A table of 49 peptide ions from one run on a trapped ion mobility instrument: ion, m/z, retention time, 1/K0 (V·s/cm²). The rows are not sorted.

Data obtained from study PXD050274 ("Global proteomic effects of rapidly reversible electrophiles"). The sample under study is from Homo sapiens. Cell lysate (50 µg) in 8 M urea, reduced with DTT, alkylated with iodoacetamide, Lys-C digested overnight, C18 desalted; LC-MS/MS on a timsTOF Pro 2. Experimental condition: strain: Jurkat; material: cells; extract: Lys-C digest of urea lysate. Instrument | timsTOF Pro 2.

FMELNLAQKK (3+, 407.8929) RT 28.7 min; 1/K0 = 0.710
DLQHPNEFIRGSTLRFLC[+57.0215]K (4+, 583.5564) RT 34.5 min; 1/K0 = 0.824
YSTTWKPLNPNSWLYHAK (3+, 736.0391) RT 35.9 min; 1/K0 = 0.920
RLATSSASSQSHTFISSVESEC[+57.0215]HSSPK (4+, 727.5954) RT 24.8 min; 1/K0 = 0.972
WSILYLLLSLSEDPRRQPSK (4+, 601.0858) RT 53.7 min; 1/K0 = 0.803
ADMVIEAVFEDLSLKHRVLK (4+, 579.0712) RT 43.3 min; 1/K0 = 0.812
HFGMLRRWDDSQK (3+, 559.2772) RT 24.1 min; 1/K0 = 0.817
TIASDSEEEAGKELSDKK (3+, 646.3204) RT 22.8 min; 1/K0 = 0.888
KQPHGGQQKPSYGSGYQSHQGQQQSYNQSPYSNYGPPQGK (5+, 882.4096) RT 20.5 min; 1/K0 = 0.927
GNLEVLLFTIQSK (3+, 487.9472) RT 46.2 min; 1/K0 = 0.773
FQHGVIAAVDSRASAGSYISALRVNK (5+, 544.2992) RT 32.3 min; 1/K0 = 0.868
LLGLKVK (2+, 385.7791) RT 25.9 min; 1/K0 = 0.764
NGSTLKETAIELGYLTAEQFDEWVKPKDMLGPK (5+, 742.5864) RT 50.8 min; 1/K0 = 0.956
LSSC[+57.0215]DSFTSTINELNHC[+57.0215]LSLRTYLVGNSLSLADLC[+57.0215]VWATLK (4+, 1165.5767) RT 55.6 min; 1/K0 = 1.075
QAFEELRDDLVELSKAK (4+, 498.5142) RT 40.1 min; 1/K0 = 0.769
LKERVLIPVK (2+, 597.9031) RT 23.5 min; 1/K0 = 0.935
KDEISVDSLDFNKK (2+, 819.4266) RT 28.0 min; 1/K0 = 1.033
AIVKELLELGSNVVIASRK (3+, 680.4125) RT 43.4 min; 1/K0 = 0.942
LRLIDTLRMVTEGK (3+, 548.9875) RT 39.6 min; 1/K0 = 0.830
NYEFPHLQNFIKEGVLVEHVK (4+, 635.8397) RT 38.6 min; 1/K0 = 0.856
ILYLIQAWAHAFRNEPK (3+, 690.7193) RT 44.8 min; 1/K0 = 0.922
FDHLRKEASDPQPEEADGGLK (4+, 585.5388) RT 20.3 min; 1/K0 = 0.850
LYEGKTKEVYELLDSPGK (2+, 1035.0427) RT 31.0 min; 1/K0 = 1.184
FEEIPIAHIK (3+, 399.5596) RT 30.8 min; 1/K0 = 0.725
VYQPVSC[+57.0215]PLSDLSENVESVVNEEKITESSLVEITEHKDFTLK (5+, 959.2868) RT 50.2 min; 1/K0 = 1.074
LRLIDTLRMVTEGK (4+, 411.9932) RT 39.6 min; 1/K0 = 0.744
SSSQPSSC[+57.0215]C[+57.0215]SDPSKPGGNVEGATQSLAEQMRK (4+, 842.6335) RT 27.4 min; 1/K0 = 1.030
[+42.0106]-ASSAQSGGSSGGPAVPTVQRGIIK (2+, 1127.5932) RT 29.5 min; 1/K0 = 1.244
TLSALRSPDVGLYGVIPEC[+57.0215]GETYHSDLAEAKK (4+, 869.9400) RT 35.2 min; 1/K0 = 1.027
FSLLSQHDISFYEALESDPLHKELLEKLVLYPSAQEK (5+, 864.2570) RT 48.0 min; 1/K0 = 1.034
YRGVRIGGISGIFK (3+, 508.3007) RT 31.6 min; 1/K0 = 0.842
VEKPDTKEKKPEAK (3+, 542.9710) RT 10.7 min; 1/K0 = 0.789
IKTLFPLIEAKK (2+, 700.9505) RT 32.3 min; 1/K0 = 0.973
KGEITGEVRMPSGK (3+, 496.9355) RT 21.1 min; 1/K0 = 0.801
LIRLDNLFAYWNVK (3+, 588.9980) RT 47.8 min; 1/K0 = 0.833
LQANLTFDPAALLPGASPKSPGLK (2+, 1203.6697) RT 43.2 min; 1/K0 = 1.265
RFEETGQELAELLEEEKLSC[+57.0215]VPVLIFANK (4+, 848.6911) RT 49.2 min; 1/K0 = 1.052
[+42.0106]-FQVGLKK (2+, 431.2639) RT 24.3 min; 1/K0 = 0.779
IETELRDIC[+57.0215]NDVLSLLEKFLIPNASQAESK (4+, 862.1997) RT 56.8 min; 1/K0 = 1.023
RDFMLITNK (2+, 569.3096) RT 28.2 min; 1/K0 = 0.857
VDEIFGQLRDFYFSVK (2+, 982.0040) RT 46.1 min; 1/K0 = 1.199
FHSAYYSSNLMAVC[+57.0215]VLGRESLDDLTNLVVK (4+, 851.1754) RT 50.5 min; 1/K0 = 1.056
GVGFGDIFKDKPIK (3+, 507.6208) RT 33.0 min; 1/K0 = 0.741
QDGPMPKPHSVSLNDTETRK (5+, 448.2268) RT 20.5 min; 1/K0 = 0.781
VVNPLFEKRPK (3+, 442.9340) RT 23.2 min; 1/K0 = 0.716
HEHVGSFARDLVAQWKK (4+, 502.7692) RT 28.5 min; 1/K0 = 0.780
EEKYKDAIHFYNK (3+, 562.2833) RT 22.7 min; 1/K0 = 0.846
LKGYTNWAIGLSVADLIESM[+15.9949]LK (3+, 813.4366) RT 52.9 min; 1/K0 = 0.925
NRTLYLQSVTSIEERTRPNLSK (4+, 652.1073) RT 30.3 min; 1/K0 = 0.858